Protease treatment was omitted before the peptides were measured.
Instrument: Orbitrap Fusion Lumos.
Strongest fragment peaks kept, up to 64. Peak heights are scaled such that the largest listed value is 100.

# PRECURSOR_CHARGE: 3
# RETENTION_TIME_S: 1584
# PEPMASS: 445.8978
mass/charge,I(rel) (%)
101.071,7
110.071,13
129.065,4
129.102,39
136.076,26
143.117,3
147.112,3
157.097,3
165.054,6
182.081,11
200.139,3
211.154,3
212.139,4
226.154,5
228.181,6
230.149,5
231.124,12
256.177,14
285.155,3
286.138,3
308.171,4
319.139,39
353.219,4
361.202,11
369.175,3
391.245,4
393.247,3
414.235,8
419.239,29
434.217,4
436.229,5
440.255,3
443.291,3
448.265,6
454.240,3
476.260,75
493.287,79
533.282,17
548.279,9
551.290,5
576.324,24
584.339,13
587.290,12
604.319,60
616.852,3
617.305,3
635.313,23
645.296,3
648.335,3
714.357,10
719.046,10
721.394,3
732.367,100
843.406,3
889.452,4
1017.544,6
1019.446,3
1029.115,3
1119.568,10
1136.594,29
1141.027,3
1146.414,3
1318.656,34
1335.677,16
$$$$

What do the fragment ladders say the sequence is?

In neutral form, the 3+ precursor at m/z 445.8978 has a mass of 1334.672 Da.

y ladder from the C-terminus, baseline water + proton = 19.018:
y1 182.081: +163.063 = Y
y2 319.139: +137.058 = H
y4 548.279: +229.140 = a gap, perhaps K + T
y5 635.313: +87.034 = S
y6 732.367: +97.054 = P
From the end of the y ladder to the whole peptide (MH+): 603.31 = an unread stretch

b ions in order from the N-terminus, measured from a proton (1.007):
b2 256.177: +255.170 = a gap, perhaps R + V
b3 419.239: +163.062 = Y
b4 476.260: +57.021 = G
b5 604.319: +128.059 = Q
b ion 889.452: +285.133 = a gap, perhaps E + R, or V + W
b ion 1017.544: +128.092 = K
How far from the last b ion to MH+ minus water? 300.12 = a gap, perhaps H + Y, or N + W

From b 889.452, y 548.279 and the neutral mass: 101.04 = T

These steps get as far as (255.170 Da)YGQPSTKHY, leaving the gaps open.

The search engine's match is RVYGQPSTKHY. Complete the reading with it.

RV weighs 255.170, for the gap of 255.170.
Whole peptide: calculated 1334.673 Da, measured 1334.672.

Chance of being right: 99%
Fragment ions: 101.071: immonium Q, 110.071: immonium H, 136.076: immonium Y, 182.081: y1, 212.139: int(TK-H2O), 228.181: a2, 230.149: int(TK), 256.177: b2, 286.138: int(PST), 319.139: y2, 391.245: a3, 414.235: int(PSTK), 419.239: b3, 448.265: a4, 454.240: int(STKH), 476.260: b4, 548.279: y4, 551.290: int(PSTKH), 576.324: a5, 587.290: b5-NH3, 604.319: b5, 617.305: y5-H2O, 635.313: y5, 714.357: y6-H2O, 732.367: y6, 843.406: y7-NH3, 889.452: b8, 1017.544: b9, 1136.594: b10-H2O, 1335.677: prec